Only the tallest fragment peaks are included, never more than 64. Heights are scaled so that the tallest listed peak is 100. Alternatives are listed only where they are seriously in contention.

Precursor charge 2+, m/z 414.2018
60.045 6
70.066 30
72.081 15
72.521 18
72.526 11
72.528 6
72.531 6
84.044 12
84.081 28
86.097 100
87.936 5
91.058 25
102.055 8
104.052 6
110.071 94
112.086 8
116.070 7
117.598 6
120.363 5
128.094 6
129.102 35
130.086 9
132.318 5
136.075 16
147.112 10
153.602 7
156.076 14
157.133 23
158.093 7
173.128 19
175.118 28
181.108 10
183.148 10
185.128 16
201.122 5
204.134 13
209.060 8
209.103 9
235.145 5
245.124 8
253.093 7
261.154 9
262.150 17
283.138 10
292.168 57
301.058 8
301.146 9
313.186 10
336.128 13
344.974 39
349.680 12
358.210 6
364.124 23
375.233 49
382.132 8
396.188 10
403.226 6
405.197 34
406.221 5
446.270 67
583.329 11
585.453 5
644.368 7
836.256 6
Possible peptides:
1. EDHALSR [0.99]
Elemental formula: C33H54N12O13; Bond coverage: 6 of 6; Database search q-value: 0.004; Protein match: Phosphoglycerate kinase (pgk, A0A0K2G913); Residues: 254-260; Species: Nitrospira moscoviensis; Neutral mass: 826.389 Da; Peptide ends: one end was not made by the enzyme
Ions assigned:
175.118 y1
262.150 y2
375.233 y3
446.270 y4
583.329 y5
292.168 y5^2+
349.680 y6^2+
382.132 b3
158.093 y1-NH3
245.124 y2-NH3
358.210 y3-NH3
364.124 b3-H2O
102.055 a1
405.197 prec-H2O^2+
157.133 AL-CO internal
173.128 LS-CO internal
181.108 HA-CO internal
185.128 AL internal
201.122 LS internal
209.103 HA internal
253.093 DH internal
60.045 imm S
84.044 imm E-H2O
86.097 imm L/I
110.071 imm H
112.086 imm R-NH3

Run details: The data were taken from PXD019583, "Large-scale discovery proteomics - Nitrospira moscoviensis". The sample was prepared from Nitrospira moscoviensis. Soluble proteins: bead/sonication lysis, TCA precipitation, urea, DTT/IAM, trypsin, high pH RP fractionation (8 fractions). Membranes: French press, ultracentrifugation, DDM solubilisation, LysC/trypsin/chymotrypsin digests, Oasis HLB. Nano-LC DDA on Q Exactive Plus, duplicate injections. Conditions of this sample: run type: fraction series; strain: M-1; genome: NZ_CP011801.1; material: cells; medium: NOB mineral salts medium with nitrite; setting: membrane bioreactor, steady state; extract: soluble protein fraction, high pH reversed-phase fractionated; fraction: high pH fraction 2. For digestion, trypsin was used.